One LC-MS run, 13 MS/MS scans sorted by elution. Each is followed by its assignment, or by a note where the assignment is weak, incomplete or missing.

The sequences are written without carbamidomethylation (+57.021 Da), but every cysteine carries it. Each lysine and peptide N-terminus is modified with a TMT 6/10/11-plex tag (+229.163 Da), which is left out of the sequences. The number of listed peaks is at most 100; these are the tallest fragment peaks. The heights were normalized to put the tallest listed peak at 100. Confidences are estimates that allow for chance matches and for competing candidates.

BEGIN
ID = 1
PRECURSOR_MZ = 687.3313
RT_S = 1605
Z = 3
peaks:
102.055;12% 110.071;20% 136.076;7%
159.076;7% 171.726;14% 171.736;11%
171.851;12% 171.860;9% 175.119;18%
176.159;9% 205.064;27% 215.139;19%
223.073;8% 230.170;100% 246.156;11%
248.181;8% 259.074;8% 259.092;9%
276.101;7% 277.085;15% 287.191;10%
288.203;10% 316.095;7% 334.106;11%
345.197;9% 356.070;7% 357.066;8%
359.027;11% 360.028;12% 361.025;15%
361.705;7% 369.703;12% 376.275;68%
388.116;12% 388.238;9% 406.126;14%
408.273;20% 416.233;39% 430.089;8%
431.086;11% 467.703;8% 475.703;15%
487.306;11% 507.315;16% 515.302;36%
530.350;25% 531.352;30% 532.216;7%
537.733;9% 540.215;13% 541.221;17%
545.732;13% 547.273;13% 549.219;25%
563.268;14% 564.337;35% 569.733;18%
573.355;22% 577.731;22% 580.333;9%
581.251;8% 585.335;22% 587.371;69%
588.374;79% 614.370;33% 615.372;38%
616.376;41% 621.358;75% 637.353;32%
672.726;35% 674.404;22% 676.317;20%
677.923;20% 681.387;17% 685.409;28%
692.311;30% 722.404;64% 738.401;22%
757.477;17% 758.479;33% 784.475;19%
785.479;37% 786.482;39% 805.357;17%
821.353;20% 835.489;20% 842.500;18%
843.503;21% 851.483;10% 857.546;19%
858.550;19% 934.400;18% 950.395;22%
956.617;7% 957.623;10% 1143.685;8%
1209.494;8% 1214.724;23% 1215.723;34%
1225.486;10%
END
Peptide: DM[+15.9949]AEEEM[+15.9949]GALTGGMK
Conf.: secure
Explained peaks: y1 (376.275), y2 (507.315), y3 (564.337), y4 (621.358), y5 (722.404), y5++ (361.705), y6 (835.489), b1 (345.197), b3 (563.268), b4 (692.311), b5 (821.353), b6 (950.395), b9 (1225.486), M[+15.9949]GA internal (276.101), EM[+15.9949]G-H2O internal (316.095), EM[+15.9949]G internal (334.106), EEM[+15.9949]-H2O internal (388.116), EEM[+15.9949] internal (406.126), imm. E (102.055), cleaved tag (230.170)
Probably co-isolated: GEVVAVGPGK (2+), giving b2 (416.233), b3 (515.302), y3 (530.350), y4 (587.371), b4 (614.370), b5 (685.409), y6 (757.477), b6 (784.475)

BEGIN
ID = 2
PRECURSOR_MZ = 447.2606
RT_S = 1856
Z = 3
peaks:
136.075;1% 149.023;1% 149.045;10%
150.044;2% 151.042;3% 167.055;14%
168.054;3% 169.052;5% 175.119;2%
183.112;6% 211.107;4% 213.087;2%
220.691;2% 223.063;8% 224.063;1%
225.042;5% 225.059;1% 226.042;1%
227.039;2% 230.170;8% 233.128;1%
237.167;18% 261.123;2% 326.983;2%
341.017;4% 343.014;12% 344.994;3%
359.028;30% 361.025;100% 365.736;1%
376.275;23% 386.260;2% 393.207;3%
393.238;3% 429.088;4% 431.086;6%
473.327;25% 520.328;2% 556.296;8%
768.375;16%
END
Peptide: YYPDVPK
Conf.: secure
Explained peaks: y1 (376.275), y2 (473.327), y2++ (237.167), b2 (556.296), b4 (768.375), imm. Y (136.075), cleaved tag (230.170)

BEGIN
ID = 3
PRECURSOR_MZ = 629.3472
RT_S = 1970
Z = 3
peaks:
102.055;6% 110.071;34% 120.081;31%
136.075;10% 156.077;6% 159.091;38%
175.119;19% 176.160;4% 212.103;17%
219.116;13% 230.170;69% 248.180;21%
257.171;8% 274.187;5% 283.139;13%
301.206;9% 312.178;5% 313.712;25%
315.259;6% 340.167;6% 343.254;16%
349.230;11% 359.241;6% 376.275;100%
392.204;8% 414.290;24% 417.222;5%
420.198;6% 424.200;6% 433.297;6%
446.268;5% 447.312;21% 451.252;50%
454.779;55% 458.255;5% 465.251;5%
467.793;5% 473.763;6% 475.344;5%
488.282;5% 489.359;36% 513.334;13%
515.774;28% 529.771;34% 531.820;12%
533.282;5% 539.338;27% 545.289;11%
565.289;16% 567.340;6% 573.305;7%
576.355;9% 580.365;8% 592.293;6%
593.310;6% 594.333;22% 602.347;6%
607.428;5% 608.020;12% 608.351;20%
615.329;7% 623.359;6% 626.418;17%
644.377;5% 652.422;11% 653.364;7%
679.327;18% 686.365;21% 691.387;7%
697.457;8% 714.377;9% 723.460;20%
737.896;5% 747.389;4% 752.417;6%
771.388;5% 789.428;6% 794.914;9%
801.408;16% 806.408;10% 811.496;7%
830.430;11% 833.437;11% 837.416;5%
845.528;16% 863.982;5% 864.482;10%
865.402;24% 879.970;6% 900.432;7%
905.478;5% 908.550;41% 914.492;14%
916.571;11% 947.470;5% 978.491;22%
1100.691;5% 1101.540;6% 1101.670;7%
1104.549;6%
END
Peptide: TM[+15.9949]NSWIPNAHIK
Conf.: probable
Explained peaks: y1 (376.275), y2 (489.359), y3 (626.418), y3++ (313.712), y4 (697.457), y4++ (349.230), y5 (811.496), y6 (908.550), y6++ (454.779), b3 (592.293), b4 (679.327), b5 (865.402), b6 (978.491), y6-NH3++ (446.268), b4-CH4SO (615.329), b5-CH4SO (801.408), b6-CH4SO (914.492), a5 (837.416), parent-CH4SO+++ (608.020), PNA internal (283.139), PNAH internal (420.198), PNAHI internal (533.282), imm. H (110.071), imm. W (159.091), cleaved tag (230.170), parent-CH4SO+++ iso1 (608.351)

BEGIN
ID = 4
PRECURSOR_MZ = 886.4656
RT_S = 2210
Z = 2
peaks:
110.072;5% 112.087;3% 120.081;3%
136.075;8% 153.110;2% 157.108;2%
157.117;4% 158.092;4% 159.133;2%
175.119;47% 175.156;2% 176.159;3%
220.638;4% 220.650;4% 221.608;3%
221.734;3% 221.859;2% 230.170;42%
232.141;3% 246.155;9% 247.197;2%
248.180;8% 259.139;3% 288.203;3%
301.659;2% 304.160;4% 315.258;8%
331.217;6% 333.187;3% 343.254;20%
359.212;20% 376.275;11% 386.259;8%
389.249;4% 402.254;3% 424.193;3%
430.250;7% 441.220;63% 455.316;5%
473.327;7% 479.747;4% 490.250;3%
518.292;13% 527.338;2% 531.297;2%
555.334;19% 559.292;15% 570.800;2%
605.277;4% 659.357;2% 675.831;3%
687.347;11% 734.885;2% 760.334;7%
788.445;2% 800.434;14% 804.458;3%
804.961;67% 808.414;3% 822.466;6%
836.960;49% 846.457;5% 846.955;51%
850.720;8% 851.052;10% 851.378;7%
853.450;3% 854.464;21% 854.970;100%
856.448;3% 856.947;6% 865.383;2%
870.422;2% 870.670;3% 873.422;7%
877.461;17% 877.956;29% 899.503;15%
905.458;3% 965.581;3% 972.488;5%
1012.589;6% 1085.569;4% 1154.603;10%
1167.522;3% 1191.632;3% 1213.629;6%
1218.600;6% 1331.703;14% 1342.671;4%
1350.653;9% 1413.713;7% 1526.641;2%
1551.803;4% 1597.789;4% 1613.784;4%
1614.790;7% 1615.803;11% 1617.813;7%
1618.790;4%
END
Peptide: EAEQLVLGFDHER
Conf.: secure
Explained peaks: y1 (175.119), y2 (304.160), y3 (441.220), y6 (760.334), y7 (873.422), y8 (972.488), y9 (1085.569), y10 (1213.629), y11 (1342.671), y12 (1413.713), b1 (359.212), b2 (430.250), b3 (559.292), b4 (687.347), b5 (800.434), b6 (899.503), b7 (1012.589), b10 (1331.703), b11++ (734.885), b12 (1597.789), y1-H2O (157.108), y1-NH3 (158.092), y3-NH3 (424.193), a1 (331.217), a2 (402.254), a3 (531.297), a4 (659.357), parent-H2O++ (877.461), parent-NH3++ (877.956), imm. H (110.072), imm. R-NH3 (112.087), imm. F (120.081), cleaved tag (230.170)

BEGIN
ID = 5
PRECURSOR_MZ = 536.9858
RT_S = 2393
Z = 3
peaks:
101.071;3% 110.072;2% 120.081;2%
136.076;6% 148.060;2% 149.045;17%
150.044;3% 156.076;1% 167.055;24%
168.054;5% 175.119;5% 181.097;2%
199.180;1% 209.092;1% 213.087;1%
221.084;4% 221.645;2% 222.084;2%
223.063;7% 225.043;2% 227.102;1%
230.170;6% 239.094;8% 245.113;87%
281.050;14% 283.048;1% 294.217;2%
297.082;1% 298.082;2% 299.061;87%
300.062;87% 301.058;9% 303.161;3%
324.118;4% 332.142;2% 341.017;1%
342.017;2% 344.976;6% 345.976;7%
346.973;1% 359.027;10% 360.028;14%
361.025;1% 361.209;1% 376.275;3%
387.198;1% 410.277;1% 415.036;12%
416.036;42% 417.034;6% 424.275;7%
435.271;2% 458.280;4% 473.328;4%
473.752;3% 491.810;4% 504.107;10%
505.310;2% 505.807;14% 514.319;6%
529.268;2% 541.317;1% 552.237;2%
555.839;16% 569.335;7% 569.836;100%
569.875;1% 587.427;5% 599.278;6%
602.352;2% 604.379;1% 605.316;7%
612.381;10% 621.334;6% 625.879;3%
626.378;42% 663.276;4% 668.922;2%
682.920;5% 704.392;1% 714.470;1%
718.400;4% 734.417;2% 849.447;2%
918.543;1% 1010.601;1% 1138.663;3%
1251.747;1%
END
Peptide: KPYYQIIPE
Conf.: secure
Explained peaks: y1 (148.060), y2 (245.113), b1 (587.427), b1++ (294.217), b3++ (424.275), b4 (1010.601), b4++ (505.807), b5 (1138.663), b5++ (569.836), b6 (1251.747), b6++ (626.378), b7++ (682.920), y2-H2O (227.102), imm. Q (101.071), imm. Y (136.076), cleaved tag (230.170)

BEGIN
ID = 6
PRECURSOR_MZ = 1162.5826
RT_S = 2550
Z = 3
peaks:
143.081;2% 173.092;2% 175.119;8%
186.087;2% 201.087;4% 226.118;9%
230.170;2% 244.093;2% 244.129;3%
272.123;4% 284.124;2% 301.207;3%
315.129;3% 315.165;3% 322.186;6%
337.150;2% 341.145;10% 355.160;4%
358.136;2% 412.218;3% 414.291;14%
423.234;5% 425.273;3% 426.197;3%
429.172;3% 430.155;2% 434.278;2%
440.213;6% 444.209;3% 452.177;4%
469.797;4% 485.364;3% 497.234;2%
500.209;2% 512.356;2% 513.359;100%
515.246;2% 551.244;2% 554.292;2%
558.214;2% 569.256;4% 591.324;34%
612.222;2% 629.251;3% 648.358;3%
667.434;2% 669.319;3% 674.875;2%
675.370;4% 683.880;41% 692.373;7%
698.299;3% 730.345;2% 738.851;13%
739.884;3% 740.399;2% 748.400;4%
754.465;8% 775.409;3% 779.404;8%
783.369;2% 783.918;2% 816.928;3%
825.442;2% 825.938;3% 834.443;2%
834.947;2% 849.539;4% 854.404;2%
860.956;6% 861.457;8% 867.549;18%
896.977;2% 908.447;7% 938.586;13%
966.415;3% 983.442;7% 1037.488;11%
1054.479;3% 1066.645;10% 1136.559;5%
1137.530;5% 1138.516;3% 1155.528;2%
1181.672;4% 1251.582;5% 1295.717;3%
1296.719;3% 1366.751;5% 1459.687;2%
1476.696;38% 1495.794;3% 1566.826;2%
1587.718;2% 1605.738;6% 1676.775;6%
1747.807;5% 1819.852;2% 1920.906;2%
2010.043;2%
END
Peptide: ALVPGSIAQDNAEATAAAEPQDVEESTPATFR
Conf.: secure
Explained peaks: y1 (175.119), y2 (322.186), y3 (423.234), y5 (591.324), y6 (692.373), y7 (779.404), y8 (908.447), y9 (1037.488), y10 (1136.559), y11 (1251.582), y13 (1476.696), y13++ (738.851), y14 (1605.738), y15 (1676.775), y16 (1747.807), b1 (301.207), b2 (414.291), b3 (513.359), b5 (667.434), b6 (754.465), b7 (867.549), b8 (938.586), b9 (1066.645), b10 (1181.672), b11 (1295.717), b12 (1366.751), b13 (1495.794), b14 (1566.826), b19 (2010.043), y14-H2O (1587.718), b7-H2O (849.539), a3 (485.364), AA internal (143.081), AT internal (173.092), NA internal (186.087), AE internal (201.087), PQ internal (226.118), QD internal (244.093), ATA internal (244.129), AEA internal (272.123), AQD internal (315.129), ATAA internal (315.165), EPQ-H2O internal (337.150), PQD internal (341.145), EPQ internal (355.160), QDN internal (358.136), AEPQ internal (426.197), AQDN internal (429.172), DNAE internal (430.155), PQDV internal (440.213), PGSIAQ internal (554.292), PQDVE internal (569.256), PQDVEE internal (698.299), cleaved tag (230.170), b11 iso1 (1296.719)

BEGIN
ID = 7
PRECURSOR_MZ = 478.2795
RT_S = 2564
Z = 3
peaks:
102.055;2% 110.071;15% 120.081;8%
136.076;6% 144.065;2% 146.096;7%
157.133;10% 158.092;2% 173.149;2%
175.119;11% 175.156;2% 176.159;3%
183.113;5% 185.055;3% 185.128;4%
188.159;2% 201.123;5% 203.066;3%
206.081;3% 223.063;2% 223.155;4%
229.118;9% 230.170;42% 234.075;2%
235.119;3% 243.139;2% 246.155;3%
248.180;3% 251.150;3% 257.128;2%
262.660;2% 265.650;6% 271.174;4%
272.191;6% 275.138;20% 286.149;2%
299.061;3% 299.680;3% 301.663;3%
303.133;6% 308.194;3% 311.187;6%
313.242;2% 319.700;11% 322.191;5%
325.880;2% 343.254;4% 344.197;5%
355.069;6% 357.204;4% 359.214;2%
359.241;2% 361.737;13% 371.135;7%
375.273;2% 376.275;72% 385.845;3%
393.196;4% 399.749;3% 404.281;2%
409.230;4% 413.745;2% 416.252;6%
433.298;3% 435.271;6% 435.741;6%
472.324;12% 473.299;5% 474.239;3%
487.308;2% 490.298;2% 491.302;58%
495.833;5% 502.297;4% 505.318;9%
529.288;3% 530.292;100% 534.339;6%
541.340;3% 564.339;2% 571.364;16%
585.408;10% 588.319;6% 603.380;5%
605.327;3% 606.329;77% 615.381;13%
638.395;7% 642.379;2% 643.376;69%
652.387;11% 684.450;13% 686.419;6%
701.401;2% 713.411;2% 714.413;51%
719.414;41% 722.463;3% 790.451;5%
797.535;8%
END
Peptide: WNLALDDK
Conf.: secure
Explained peaks: y1 (376.275), y2 (491.302), y2++ (246.155), y3 (606.329), y4 (719.414), y5 (790.451), b1 (416.252), b2 (530.292), b3 (643.376), b4 (714.413), y3-H2O (588.319), y4-H2O (701.401), a2 (502.297), a3 (615.381), a4 (686.419), LA-CO internal (157.133), LA internal (185.128), LD-CO internal (201.123), LD internal (229.118), cleaved tag (230.170)

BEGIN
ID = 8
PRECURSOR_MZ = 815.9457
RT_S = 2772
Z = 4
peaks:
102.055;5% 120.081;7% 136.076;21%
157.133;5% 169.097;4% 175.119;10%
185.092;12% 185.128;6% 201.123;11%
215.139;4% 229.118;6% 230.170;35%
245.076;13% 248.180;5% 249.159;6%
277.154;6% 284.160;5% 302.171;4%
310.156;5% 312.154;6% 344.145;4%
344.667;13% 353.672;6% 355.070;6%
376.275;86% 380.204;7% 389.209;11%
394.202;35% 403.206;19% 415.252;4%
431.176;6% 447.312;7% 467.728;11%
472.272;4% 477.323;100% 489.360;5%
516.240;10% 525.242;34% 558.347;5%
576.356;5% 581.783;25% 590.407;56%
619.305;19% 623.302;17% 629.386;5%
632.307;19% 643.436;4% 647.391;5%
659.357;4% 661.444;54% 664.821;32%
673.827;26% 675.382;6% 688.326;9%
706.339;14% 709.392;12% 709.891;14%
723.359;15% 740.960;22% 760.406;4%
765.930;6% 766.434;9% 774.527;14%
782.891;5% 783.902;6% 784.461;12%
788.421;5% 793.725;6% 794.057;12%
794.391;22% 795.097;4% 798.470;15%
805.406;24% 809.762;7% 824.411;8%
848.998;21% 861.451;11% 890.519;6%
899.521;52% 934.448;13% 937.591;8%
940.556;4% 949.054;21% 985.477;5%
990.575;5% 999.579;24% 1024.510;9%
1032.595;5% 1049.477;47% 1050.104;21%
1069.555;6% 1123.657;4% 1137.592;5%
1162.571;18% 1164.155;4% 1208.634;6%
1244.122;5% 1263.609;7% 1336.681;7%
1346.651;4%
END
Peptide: GQGM[+15.9949]SVEDLTTVTTDKGEYLALTK
Conf.: secure
Explained peaks: y1 (376.275), y2 (477.323), y3 (590.407), y4 (661.444), y5 (774.527), y6 (937.591), y8 (1123.657), y9++ (740.960), y10++ (798.470), y11++ (848.998), y12++ (899.521), y13++ (949.054), y14++ (999.579), y15++ (1050.104), y17++ (1164.155), b2 (415.252), b3 (472.272), b4 (619.305), b5 (706.339), b6 (805.406), b7 (934.448), b8 (1049.477), b9 (1162.571), b10 (1263.609), b16++ (1069.555), b19++ (1244.122), y4-H2O (643.436), y12-H2O++ (890.519), y14-H2O++ (990.575), b5-H2O (688.326), b8-CH4SO (985.477), b11-H2O (1346.651), LA-CO internal (157.133), LA internal (185.128), TV internal (201.123), LT internal (215.139), VE internal (229.118), ED internal (245.076), YL-CO internal (249.159), YL internal (277.154), TTV-H2O internal (284.160), TTV internal (302.171), VED internal (344.145), SVED internal (431.176), DKGE internal (659.357), TTDK internal (675.382), imm. E (102.055), imm. Y (136.076), cleaved tag (230.170)

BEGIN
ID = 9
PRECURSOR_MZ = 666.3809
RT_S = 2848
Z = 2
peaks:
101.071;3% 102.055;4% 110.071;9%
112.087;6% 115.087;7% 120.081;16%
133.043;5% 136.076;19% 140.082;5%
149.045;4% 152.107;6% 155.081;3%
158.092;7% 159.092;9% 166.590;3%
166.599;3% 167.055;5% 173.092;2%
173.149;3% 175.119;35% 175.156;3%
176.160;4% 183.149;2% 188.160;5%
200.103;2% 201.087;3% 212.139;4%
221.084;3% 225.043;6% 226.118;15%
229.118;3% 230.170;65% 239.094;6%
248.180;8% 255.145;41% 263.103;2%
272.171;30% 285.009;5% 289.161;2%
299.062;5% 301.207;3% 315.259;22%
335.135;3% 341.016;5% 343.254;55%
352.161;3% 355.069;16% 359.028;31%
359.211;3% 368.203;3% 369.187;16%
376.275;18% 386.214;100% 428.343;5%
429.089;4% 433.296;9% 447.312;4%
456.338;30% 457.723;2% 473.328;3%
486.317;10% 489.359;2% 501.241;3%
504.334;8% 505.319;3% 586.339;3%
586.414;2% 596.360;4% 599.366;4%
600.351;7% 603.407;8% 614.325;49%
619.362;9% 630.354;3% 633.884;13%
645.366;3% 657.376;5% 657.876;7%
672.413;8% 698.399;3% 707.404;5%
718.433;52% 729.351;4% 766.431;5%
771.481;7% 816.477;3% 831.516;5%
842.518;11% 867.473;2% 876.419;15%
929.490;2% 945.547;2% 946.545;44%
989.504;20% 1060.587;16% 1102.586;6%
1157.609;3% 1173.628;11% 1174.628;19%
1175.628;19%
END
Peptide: LIFDLDNPR
Conf.: secure
Explained peaks: y1 (175.119), y2 (272.171), y3 (386.214), y4 (501.241), y5 (614.325), y6 (729.351), y7 (876.419), y8 (989.504), b1 (343.254), b2 (456.338), b3 (603.407), b4 (718.433), b5 (831.516), b6 (946.545), b7 (1060.587), y1-NH3 (158.092), y2-NH3 (255.145), y3-H2O (368.203), y3-NH3 (369.187), a1 (315.259), a2 (428.343), parent-H2O++ (657.376), DL internal (229.118), FD internal (263.103), imm. R-NH3 (112.087), imm. F (120.081), cleaved tag (230.170), parent-H2O++ iso1 (657.876)

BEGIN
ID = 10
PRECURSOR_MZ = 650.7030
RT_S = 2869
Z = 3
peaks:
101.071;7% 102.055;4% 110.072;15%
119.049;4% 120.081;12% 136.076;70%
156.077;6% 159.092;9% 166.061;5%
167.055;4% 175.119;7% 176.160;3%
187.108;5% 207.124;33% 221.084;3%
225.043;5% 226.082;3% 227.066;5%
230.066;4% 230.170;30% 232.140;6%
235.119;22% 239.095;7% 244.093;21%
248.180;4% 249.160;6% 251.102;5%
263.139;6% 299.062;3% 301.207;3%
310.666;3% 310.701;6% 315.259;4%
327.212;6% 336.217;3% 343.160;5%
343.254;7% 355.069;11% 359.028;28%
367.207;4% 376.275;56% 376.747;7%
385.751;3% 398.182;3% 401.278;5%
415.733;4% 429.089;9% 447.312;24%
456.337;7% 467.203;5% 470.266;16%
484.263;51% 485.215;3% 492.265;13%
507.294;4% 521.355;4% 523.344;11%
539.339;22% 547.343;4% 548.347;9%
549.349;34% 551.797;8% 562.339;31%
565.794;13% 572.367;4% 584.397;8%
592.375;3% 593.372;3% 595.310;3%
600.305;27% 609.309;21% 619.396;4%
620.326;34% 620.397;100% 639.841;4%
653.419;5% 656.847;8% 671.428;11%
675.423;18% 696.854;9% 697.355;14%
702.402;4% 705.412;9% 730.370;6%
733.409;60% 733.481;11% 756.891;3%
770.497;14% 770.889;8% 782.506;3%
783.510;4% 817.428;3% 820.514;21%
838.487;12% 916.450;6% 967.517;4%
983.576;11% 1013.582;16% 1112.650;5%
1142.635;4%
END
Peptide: FDQIPHYSLPFK
Conf.: secure
Explained peaks: y1 (376.275), y2 (523.344), y3 (620.397), y3++ (310.701), y4 (733.481), y5 (820.514), y6 (983.576), b2 (492.265), b3 (620.326), b4 (733.409), b6 (967.517), b6++ (484.263), b7++ (565.794), b8++ (609.309), b8-H2O++ (600.305), b9-H2O++ (656.847), a4 (705.412), PH-CO internal (207.124), PH internal (235.119), DQ internal (244.093), YS internal (251.102), PHY internal (398.182), PHYS internal (485.215), imm. Q (101.071), imm. H (110.072), imm. F (120.081), imm. Y (136.076), cleaved tag (230.170)

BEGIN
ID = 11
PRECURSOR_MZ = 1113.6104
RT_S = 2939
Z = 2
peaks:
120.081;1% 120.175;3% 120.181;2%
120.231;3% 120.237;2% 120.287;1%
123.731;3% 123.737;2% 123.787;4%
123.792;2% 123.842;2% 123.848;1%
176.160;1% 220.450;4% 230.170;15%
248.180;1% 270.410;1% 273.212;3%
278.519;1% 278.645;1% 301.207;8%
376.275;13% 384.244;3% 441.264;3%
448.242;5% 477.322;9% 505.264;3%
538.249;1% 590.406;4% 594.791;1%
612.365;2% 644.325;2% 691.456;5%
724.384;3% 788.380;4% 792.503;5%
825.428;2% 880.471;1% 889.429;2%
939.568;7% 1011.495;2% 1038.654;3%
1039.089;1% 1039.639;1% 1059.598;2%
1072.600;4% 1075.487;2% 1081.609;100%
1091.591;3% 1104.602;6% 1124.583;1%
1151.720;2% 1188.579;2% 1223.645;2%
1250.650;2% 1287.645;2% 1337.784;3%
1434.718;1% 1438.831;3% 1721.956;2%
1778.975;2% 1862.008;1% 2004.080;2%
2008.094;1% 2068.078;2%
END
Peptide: AM[+15.9949]GPGETGELVFTTLTK
Conf.: secure
Explained peaks: y1 (376.275), y2 (477.322), y3 (590.406), y4 (691.456), y5 (792.503), y6 (939.568), y8 (1151.720), y10 (1337.784), y11 (1438.831), y14 (1721.956), y15 (1778.975), b1 (301.207), b2 (448.242), b3 (505.264), b6 (788.380), b7 (889.429), b9 (1075.487), b10 (1188.579), b11 (1287.645), b12 (1434.718), y16-CH4SO (1862.008), b2-CH4SO (384.244), b3-CH4SO (441.264), b6-CH4SO (724.384), b7-CH4SO (825.428), b9-CH4SO (1011.495), b10-CH4SO (1124.583), b11-CH4SO (1223.645), a1 (273.212), parent-CH4SO++ (1081.609), parent-H2O++ (1104.602), imm. F (120.081), cleaved tag (230.170)

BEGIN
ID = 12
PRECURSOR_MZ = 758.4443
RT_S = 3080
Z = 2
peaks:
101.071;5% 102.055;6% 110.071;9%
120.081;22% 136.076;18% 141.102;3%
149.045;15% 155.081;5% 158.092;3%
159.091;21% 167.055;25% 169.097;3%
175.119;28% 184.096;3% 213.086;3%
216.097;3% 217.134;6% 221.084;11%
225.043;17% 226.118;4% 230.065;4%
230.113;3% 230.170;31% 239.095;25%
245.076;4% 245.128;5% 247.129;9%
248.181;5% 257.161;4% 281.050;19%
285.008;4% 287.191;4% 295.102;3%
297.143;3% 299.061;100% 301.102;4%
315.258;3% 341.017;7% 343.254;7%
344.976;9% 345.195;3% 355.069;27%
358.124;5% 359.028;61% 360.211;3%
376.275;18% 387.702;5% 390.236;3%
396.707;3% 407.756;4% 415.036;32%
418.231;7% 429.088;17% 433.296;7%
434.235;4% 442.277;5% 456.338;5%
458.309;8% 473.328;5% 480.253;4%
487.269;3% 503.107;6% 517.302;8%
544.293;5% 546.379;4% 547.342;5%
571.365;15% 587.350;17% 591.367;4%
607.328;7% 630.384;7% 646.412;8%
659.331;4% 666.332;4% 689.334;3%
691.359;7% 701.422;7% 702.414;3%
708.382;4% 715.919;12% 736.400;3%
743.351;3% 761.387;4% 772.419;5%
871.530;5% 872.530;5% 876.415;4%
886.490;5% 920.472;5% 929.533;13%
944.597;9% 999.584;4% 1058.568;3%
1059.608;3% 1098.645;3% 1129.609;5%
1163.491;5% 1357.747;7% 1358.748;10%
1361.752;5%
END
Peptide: GMVLALDEAIVR
Conf.: probable
Explained peaks: y1 (175.119), y4 (458.309), y5 (587.350), y8 (886.490), y9 (999.584), y10 (1098.645), b1 (287.191), b2 (418.231), b3 (517.302), b4 (630.384), b5 (701.422), b7 (929.533), b8 (1058.568), b9 (1129.609), y1-NH3 (158.092), y2-NH3 (257.161), a2 (390.236), imm. E (102.055), cleaved tag (230.170)

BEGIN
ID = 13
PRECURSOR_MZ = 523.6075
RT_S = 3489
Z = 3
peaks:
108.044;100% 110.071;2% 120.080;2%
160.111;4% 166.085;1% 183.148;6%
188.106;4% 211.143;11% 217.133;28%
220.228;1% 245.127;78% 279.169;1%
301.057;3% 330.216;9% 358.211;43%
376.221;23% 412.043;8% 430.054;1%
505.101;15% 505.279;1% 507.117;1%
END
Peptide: VFHGEDYGFLR
Conf.: uncertain
Explained peaks: imm. H (110.071), imm. F (120.080)

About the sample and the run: Material from Oceanidesulfovibrio marinus was analysed. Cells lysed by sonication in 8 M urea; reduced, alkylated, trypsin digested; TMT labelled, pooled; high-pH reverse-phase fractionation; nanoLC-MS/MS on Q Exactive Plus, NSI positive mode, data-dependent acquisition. Experimental condition: run type: fraction series; strain: CS1; material: cells. Proteolysis was carried out with trypsin. Instrument = Q Exactive Plus; fragmentation = HCD.